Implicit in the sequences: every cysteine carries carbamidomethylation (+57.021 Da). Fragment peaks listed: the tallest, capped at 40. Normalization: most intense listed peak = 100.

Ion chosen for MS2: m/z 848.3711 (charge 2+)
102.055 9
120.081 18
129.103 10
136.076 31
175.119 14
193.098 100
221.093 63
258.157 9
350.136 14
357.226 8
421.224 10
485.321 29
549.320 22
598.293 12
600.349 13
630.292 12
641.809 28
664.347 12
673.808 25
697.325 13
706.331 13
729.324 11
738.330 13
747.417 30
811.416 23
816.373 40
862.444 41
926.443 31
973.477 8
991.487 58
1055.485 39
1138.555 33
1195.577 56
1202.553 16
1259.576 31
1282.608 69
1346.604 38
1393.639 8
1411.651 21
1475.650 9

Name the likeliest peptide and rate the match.
GYESGFEDFDKVM(ox)R, very strong, 99%

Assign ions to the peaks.
  175.119 y1
  421.224 y3
  549.320 y4
  664.347 y5
  811.416 y6
  926.443 y7
  1055.485 y8
  1202.553 y9
  1259.576 y10
  630.292 y10 2+
  1346.604 y11
  673.808 y11 2+
  1475.650 y12
  738.330 y12 2+
  221.093 b2
  350.136 b3
  258.157 y2-CH4SO
  357.226 y3-CH4SO
  485.321 y4-CH4SO
  600.349 y5-CH4SO
  747.417 y6-CH4SO
  862.444 y7-CH4SO
  991.487 y8-CH4SO
  1138.555 y9-CH4SO
  1195.577 y10-CH4SO
  598.293 y10-CH4SO 2+
  1282.608 y11-CH4SO
  641.809 y11-CH4SO 2+
  1411.651 y12-CH4SO
  706.331 y12-CH4SO 2+
  729.324 y12-H2O 2+
  193.098 a2
  816.373 prec-CH4SO 2+
  102.055 imm E
  120.081 imm F
  136.076 imm Y

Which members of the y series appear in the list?
y1, y3, y4, y5, y6, y7, y8, y9, y10, y11 and y12.

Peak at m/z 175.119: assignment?
mz=175.119; ion=y1; description=the last residue (R), charge 1+